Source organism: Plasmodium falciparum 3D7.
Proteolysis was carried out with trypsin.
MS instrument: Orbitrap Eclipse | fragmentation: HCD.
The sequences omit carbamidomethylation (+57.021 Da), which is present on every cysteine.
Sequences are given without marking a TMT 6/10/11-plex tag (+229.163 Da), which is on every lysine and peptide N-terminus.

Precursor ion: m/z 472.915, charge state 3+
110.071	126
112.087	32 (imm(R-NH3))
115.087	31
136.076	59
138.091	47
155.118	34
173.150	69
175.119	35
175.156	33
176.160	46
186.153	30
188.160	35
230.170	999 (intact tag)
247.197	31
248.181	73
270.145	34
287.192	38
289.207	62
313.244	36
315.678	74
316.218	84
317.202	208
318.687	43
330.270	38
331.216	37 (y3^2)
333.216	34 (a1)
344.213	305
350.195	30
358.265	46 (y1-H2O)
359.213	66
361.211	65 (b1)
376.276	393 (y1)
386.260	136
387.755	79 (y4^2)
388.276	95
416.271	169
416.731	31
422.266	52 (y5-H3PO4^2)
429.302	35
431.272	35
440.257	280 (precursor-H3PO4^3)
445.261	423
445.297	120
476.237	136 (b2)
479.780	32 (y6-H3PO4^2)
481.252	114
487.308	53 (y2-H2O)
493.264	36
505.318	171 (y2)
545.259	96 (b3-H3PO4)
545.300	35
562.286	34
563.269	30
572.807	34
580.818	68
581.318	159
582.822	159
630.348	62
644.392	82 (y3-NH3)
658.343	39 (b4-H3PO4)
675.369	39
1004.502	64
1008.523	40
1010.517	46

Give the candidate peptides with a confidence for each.
MDS(ph)IREK, probability 0.99

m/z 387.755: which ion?
What appears at m/z 387.755 is y4^2, namely the last 4 residues (IREK), charge 2+.

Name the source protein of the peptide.
Nuclear segregation protein (PF3D7_0617200, C6KT13), residues 176 to 182.